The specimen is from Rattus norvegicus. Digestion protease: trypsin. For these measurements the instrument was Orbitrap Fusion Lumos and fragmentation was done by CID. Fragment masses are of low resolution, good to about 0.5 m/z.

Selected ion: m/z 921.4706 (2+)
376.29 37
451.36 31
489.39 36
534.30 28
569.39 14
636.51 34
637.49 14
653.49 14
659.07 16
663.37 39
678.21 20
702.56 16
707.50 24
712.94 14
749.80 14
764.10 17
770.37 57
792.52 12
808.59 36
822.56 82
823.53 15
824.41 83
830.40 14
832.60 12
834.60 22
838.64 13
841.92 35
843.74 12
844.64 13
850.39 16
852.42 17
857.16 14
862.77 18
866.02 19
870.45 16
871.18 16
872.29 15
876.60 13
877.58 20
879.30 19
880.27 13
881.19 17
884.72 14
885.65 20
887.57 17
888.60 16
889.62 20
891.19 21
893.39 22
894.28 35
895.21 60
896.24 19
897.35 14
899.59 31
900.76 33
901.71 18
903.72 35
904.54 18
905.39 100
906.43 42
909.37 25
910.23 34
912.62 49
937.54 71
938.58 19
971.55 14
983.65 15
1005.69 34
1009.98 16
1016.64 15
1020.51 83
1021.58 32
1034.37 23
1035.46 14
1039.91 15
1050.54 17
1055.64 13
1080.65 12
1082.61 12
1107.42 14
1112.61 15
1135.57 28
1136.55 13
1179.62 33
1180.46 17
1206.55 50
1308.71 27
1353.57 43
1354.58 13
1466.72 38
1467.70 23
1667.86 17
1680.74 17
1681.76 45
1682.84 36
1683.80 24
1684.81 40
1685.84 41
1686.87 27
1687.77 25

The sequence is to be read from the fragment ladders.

Given a precursor m/z of 921.4706 and a charge of 2+, the neutral mass equals 1840.927 Da.

Series: y; read from: C-terminus; start: water plus a proton (19.018):
y? 534.30: +515.28 = a gap, left open
y? 663.37: +129.07 = E
y? 792.52: +129.15 = E
y? 905.39: +112.87 = L/I
y? 1020.51: +115.12 = D
y? 1135.57: +115.06 = D
y? 1206.55: +70.98 = A
y? 1353.57: +147.02 = F
y? 1466.72: +113.15 = L/I
How far from the last y ion to MH+? 375.21 = A with the terminal +304.21

With a proton (1.007) as the starting point, the b ladder from the N-terminus reads:
b1 376.29: +375.28 = A with the terminal +304.21
b2 489.39: +113.10 = L/I
b3 636.51: +147.12 = F
b4 707.50: +70.99 = A
b5 822.56: +115.06 = D
b6 937.54: +114.98 = D
b7 1050.54: +113.00 = L/I
b8 1179.62: +129.08 = E
b9 1308.71: +129.09 = E
b? 1667.86: +359.15 = a gap, left open
Remainder from the last b ion to MH+ minus water: 156.06 = R

Reading, N- to C-terminus: [TMTpro]-ALFADDLEE<gap 359.15>R (unresolved stretches are given as masses). Any L could be I.

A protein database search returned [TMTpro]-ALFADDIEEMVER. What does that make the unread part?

- MVE: calculated 359.151, observed 359.15
Total: 1840.920 Da calculated, 1840.927 Da from the precursor.

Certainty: confident, 99%
Explained peaks: 376.29 b1; 489.39 b2; 534.30 y4; 636.51 b3; 637.49 b3 M+1; 663.37 y5; 707.50 b4; 792.52 y6; 822.56 b5; 823.53 b5 M+1; 905.39 y7; 906.43 y7 M+1; 912.62 prec-18^2; 937.54 b6; 938.58 b6 M+1; 1020.51 y8; 1021.58 y8 M+1; 1050.54 b7; 1135.57 y9; 1136.55 y9 M+1; 1179.62 b8; 1180.46 b8 M+1; 1206.55 y10; 1308.71 b9; 1353.57 y11; 1354.58 y11 M+1; 1466.72 y12; 1467.70 y12 M+1; 1667.86 b12